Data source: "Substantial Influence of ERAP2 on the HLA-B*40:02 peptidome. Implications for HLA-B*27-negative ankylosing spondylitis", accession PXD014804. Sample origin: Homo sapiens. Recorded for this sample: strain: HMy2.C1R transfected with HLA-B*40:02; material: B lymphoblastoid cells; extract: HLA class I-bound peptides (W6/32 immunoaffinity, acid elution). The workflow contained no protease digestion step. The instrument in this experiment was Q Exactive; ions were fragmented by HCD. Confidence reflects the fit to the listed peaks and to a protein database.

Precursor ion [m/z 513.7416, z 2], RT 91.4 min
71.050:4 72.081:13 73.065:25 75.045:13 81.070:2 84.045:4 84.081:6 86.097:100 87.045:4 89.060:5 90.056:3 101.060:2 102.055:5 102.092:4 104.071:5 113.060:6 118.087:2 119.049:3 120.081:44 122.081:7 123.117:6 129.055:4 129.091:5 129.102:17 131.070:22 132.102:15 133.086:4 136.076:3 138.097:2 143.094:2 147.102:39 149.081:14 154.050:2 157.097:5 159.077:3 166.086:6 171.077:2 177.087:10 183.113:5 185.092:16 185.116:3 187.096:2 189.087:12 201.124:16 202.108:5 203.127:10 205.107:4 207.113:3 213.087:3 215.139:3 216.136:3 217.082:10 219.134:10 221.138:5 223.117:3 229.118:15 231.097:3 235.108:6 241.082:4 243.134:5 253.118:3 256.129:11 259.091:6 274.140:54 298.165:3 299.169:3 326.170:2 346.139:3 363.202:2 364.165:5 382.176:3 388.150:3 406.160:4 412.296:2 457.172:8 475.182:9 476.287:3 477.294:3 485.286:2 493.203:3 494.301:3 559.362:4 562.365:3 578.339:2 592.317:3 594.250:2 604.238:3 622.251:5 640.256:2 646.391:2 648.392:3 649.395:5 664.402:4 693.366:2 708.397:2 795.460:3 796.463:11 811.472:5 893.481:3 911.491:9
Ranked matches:
* EEFSFIPSA (secure, 99%)
Protein: Cyclin-dependent kinase 12 (CDK12, Q9NYV4)
Precursor neutral mass: 1025.469 Da
Annotation: 84.045 -> imm. E-H2O, 86.097 -> imm. L/I, 90.056 -> y1, 102.055 -> a1, 120.081 -> imm. F, 159.077 -> y2-H2O, 177.087 -> y2, 231.097 -> a2, 241.082 -> b2-H2O, 256.129 -> y3-H2O, 259.091 -> b2, 274.140 -> y3, 364.165 -> int(FSF-H2O), 382.176 -> int(FSF), 388.150 -> b3-H2O, 406.160 -> b3, 475.182 -> b4-H2O, 493.203 -> b4, 622.251 -> b5-H2O, 640.256 -> b5